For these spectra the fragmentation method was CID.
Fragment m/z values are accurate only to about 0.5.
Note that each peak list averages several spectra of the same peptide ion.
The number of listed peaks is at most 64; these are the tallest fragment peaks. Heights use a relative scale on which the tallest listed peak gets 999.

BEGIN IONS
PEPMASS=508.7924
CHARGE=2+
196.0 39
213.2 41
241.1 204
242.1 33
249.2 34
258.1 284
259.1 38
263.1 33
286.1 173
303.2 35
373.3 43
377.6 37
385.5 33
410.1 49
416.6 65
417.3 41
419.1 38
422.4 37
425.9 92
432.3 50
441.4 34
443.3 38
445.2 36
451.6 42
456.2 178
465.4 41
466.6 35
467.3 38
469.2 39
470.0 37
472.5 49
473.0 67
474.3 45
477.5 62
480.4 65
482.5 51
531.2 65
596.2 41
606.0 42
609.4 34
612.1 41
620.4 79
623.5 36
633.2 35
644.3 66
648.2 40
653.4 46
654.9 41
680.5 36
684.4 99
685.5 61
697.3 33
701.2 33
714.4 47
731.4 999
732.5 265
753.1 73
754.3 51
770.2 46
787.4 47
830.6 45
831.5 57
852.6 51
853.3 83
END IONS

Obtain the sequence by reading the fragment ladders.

For the precursor at m/z 508.7924 in charge state 2+, the neutral mass is 1015.570 Da.

With water plus a proton (19.018) as the starting point, the y ladder from the C-terminus reads:
y(n) 303.2: +284.2 = a gap that fits F + H, or H + M(+15.99), or K/Q + R (order open)
y(n) 432.3: +129.1 = E
y(n) 531.2: +98.9 = V
y(n) 644.3: +113.1 = L/I
y(n) 731.4: +87.1 = S
y(n) 830.6: +99.2 = V
Spacing between the final y ion and MH+: 186.0 = W

So far the sequence reads WVSLVE{284.2}, with masses in place of the unread parts. Mass does not tell L from I, so L stands for either.

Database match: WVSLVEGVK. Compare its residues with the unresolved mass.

Gap 284.2 -> GVK (284.185)
Calculated mass 1015.570 Da; observed 1015.570 Da.

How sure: high, 99%
Identified fragments: 303.2 is y3, 432.3 is y4, 531.2 is y5, 644.3 is y6, 731.4 is y7, 830.6 is y8, 286.1 is b2, 258.1 is a2, 732.5 is y7 13C